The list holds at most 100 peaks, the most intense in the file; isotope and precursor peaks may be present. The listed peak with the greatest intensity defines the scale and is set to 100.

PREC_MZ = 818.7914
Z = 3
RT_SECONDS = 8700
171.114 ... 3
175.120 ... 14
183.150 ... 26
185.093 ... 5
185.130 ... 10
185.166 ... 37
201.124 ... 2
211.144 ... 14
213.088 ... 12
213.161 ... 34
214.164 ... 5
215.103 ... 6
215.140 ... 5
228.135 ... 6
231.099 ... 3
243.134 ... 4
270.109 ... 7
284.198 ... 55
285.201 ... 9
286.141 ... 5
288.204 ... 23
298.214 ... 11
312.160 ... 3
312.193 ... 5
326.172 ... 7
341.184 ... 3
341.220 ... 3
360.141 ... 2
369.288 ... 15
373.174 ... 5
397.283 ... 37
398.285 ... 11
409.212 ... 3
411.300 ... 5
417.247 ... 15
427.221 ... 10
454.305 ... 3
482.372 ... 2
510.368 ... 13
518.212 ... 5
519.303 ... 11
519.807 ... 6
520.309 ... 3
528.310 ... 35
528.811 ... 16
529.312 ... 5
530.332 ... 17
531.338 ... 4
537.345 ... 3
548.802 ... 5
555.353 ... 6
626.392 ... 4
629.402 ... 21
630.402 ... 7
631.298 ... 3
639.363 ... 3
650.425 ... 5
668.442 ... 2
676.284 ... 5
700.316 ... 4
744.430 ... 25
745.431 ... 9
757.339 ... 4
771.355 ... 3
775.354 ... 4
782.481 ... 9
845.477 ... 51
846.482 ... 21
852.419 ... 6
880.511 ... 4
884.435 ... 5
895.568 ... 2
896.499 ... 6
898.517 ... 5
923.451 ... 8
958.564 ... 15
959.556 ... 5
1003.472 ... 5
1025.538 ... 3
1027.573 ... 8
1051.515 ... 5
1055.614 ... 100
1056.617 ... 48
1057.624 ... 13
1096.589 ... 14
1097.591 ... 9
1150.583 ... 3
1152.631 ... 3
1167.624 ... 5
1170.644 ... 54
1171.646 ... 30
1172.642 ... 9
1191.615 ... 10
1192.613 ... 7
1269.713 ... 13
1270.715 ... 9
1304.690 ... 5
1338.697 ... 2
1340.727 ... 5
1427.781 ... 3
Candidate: VIAILGTTEESAVDPLTDVIELR, 0.99
Mods: none | Molecular formula: C108H184N26O38 | Precursor mass error: +10.5 ppm
Peak assignments:
175.120 → y1
288.204 → y2
417.247 → y3
530.332 → y4
629.402 → y5
744.430 → y6
845.477 → y7
958.564 → y8
1055.614 → y9
528.310 → y9++
1170.644 → y10
1269.713 → y11
1427.781 → y13
213.161 → b2
284.198 → b3
397.283 → b4
510.368 → b5
668.442 → b7
1027.573 → b10
519.303 → y9-H2O++
1152.631 → y10-H2O
650.425 → b7-H2O
880.511 → b9-H2O
1096.589 → b11-H2O
1167.624 → b12-H2O
185.166 → a2
369.288 → a4
482.372 → a5
171.114 → int. LG
183.150 → int. PL-CO
185.093 → int. DP-CO
185.130 → int. IA
211.144 → int. PL
213.088 → int. DP
215.103 → int. VD
215.140 → int. LT
231.099 → int. TE
243.134 → int. IE
286.141 → int. AVD
298.214 → int. IAI
312.160 → int. VDP
312.193 → int. PLT
326.172 → int. DPL
360.141 → int. TEE
373.174 → int. SAVD
411.300 → int. IAIL
427.221 → int. DPLT
214.164 → b2 isotope
285.201 → b3 isotope
398.285 → b4 isotope
519.807 → y9-H2O++ isotope
520.309 → y9-H2O++ 2nd isotope
528.811 → y9++ isotope
529.312 → y9++ 2nd isotope
531.338 → y4 isotope
630.402 → y5 isotope
745.431 → y6 isotope
846.482 → y7 isotope
1056.617 → y9 isotope
1057.624 → y9 2nd isotope
1097.591 → b11-H2O isotope
1171.646 → y10 isotope
1172.642 → y10 2nd isotope
1270.715 → y11 isotope

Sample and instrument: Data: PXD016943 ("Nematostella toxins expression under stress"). The sample comes from Nematostella vectensis. Recorded for this sample: material: whole polyps (3 females pooled); strain: North Carolina population; treatment: control (20 °C, normal conditions). The enzyme used for digestion was trypsin. The peptide ions were fragmented by HCD; the mass spectrometer was Q Exactive.